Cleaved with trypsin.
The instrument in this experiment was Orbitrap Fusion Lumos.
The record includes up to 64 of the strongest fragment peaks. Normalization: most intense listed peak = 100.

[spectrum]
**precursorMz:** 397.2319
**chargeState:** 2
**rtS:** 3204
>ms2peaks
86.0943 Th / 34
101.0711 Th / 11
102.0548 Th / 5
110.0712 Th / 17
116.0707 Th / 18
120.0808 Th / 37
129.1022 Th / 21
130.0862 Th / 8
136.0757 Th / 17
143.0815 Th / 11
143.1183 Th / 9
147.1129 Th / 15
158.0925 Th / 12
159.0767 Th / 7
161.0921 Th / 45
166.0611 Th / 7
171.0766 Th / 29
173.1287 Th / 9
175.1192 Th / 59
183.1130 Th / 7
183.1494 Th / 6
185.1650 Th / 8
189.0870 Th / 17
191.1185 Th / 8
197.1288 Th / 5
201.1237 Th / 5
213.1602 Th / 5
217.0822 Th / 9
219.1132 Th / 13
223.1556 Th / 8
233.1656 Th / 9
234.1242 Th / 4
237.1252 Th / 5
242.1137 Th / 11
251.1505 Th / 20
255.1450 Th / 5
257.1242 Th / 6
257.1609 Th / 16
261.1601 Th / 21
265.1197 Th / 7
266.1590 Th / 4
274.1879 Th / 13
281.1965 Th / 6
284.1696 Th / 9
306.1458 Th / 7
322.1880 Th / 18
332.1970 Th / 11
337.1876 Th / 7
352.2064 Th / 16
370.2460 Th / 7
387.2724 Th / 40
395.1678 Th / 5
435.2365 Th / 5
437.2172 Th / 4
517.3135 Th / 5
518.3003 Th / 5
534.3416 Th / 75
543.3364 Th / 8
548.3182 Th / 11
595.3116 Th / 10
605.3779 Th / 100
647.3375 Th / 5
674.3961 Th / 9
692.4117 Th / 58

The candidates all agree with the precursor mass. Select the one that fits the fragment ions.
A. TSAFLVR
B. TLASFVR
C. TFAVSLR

TSAFLVR, labeled A. How many b and y ions match? 7 for A, 3 for B and 2 for C.

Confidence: 99%
Peak identities:
120.0808 immonium F
158.0925 y1-NH3
159.0767 int(SA)
161.0921 a2
171.0766 b2-H2O
175.1192 y1
185.1650 int(LV-CO)
189.0870 b2
191.1185 int(AF-CO)
213.1602 int(LV)
219.1132 int(AF)
233.1656 int(FL-CO)
242.1137 b3-H2O
257.1609 y2-NH3
261.1601 int(FL)
274.1879 y2
306.1458 int(SAF)
332.1970 int(AFL)
370.2460 y3-NH3
387.2724 y3
517.3135 y4-NH3
534.3416 y4
605.3779 y5
674.3961 y6-H2O
692.4117 y6